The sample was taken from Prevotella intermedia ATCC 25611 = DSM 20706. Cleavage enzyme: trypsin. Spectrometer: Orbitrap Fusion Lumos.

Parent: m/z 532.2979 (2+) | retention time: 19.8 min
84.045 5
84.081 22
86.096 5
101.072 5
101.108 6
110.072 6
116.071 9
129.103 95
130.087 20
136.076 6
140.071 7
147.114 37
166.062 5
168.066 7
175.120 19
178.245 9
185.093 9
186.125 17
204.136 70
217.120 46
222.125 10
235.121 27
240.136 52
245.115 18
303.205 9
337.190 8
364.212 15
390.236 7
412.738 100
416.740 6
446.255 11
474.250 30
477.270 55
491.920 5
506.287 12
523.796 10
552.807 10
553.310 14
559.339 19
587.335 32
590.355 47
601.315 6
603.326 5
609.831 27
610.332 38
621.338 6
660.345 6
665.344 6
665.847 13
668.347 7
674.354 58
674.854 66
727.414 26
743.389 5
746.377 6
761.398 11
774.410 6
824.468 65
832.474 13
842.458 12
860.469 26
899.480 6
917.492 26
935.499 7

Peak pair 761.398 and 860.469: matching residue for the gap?
For a gap of 99.071, the match is valine (V), with residue mass 99.068.

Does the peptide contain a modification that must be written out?
Yes, list cyclisation to pyroglutamate on the N-terminus.

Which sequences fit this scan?
[Gln->pyro-Glu]-QKPHISSVGK [99%]

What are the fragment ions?
a1 = 84.045 | immonium K-NH3 = 84.081 | immonium L/I = 86.096 | immonium Q = 101.072 | immonium K = 101.108 | immonium H = 110.072 | y1-H2O = 129.103 | y1-NH3 = 130.087 | y1 = 147.114 | y2-H2O = 186.125 | y2 = 204.136 | b2-H2O = 222.125 | internal PH = 235.121 | b2 = 240.136 | y3 = 303.205 | b3 = 337.190 | y7++ = 364.212 | y4 = 390.236 | y8++ = 412.738 | a4 = 446.255 | b4 = 474.250 | y5 = 477.270 | a5 = 559.339 | b5 = 587.335 | y6 = 590.355 | internal PHISSV = 621.338 | y7 = 727.414 | b7-H2O = 743.389 | b7 = 761.398 | y8 = 824.468 | a8 = 832.474 | b8-H2O = 842.458 | b8 = 860.469 | b9-H2O = 899.480 | b9 = 917.492